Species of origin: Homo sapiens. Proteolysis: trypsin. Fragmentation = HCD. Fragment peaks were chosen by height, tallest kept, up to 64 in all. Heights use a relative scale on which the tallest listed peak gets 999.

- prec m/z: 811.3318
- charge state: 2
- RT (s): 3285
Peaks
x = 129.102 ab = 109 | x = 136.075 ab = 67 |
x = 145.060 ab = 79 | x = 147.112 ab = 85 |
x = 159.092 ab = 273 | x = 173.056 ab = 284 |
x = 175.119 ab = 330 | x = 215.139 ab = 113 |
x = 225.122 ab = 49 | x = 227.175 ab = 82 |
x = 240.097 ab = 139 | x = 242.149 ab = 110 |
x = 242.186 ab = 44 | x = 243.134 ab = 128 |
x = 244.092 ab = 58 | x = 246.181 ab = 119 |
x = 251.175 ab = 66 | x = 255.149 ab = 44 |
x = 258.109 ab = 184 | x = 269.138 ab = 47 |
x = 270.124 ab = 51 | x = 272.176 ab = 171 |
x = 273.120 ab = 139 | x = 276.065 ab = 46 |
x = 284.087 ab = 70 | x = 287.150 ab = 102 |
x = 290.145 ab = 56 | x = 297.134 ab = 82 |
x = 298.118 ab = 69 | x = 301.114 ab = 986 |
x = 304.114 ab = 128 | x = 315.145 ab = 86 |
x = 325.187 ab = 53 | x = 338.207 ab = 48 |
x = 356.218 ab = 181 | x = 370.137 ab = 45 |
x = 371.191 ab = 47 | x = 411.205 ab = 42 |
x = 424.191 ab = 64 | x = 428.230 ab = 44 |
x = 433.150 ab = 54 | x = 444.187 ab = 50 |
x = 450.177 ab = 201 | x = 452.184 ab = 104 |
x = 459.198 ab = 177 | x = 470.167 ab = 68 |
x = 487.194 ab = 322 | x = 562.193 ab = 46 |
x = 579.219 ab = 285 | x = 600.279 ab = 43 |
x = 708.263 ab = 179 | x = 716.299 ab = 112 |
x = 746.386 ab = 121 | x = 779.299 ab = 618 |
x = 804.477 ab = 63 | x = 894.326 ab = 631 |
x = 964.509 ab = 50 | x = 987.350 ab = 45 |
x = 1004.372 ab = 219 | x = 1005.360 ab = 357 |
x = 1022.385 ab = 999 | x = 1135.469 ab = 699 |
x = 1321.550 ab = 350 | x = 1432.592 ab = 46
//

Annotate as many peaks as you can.
175.12 y1+ +R
290.15 y2+ +D
450.18 y3+ +C(+57.02)
579.22 y4+ +E
708.26 y5+ +E
779.30 y6+ +A
894.33 y7+ +D
1022.39 y8+ +Q
1135.47 y9+ +I
1321.55 y10+ +W
173.06 b1+ +(+43.01)-E
301.11 b2+ +Q
487.19 b3+ +W
600.28 b4+ +I
433.15 y3-NH3+
562.19 y4-NH3+
1004.37 y8-H2O+
1005.36 y8-NH3+
1432.59 y11-NH3+
716.30 y11-H2O++
284.09 b2-NH3+
470.17 b3-NH3+
145.06 a1+
273.12 a2+
459.20 a3+
242.15 int IQ
244.09 int QD
276.07 int C(+57.02)D
287.15 int QW-CO
315.15 int QW
428.23 int QWI
159.09 W immonium

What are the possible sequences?
1) (+43.01)-EQWIQDAEEC(+57.02)DR (99%)

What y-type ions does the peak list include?
y1, y2, y3, y4, y5, y6, y7, y8, y9 and y10.

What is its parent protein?
Pre-mRNA-processing factor 6 (PRPF6, O94906), residues 504 to 515.

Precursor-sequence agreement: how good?
We calculate m/z 811.3310, so the error is +1.0 ppm.